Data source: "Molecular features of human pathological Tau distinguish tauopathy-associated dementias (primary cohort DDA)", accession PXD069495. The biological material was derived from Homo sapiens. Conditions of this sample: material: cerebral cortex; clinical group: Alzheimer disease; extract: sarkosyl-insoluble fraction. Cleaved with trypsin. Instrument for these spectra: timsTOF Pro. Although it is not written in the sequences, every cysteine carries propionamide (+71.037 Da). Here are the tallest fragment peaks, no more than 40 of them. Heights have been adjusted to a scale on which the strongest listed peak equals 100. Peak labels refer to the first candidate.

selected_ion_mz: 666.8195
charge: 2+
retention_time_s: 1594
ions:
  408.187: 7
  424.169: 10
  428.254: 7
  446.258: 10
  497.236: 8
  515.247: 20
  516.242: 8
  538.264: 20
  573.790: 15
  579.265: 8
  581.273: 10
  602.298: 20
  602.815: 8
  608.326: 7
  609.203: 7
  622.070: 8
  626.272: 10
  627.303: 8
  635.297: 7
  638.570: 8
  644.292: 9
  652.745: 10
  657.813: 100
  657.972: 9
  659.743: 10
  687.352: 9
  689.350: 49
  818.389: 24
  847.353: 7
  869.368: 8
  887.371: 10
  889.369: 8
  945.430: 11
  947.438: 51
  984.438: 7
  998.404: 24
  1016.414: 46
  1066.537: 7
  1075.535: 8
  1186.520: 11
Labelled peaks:
  446.26 y4
  689.35 y7 +GGE
  818.39 y8 +E
  947.44 y9 +E
  1075.54 y10 +K
  538.26 y10++
  573.79 y11++ +A
  602.30 y12++ +G
  515.25 b5
  644.29 b6 +E
  887.37 b9 +GGE
  1016.41 b10 +E
  1186.52 b12 +VA
  428.25 y4-H2O
  497.24 b5-H2O
  626.27 b6-H2O
  869.37 b9-H2O
  998.40 b10-H2O
  657.81 p-H2O++
ID: EGAKEEGGEEVAK
Confidence: confident, 99%
Could also be: none
PTMs: none
Explained intensity: 72%
Bonds covered: 9 of 12
Protein match: Band 4.1-like protein 3 (EPB41L3, Q9Y2J2)
Organism: Homo sapiens
Precursor neutral mass: 1331.624 Da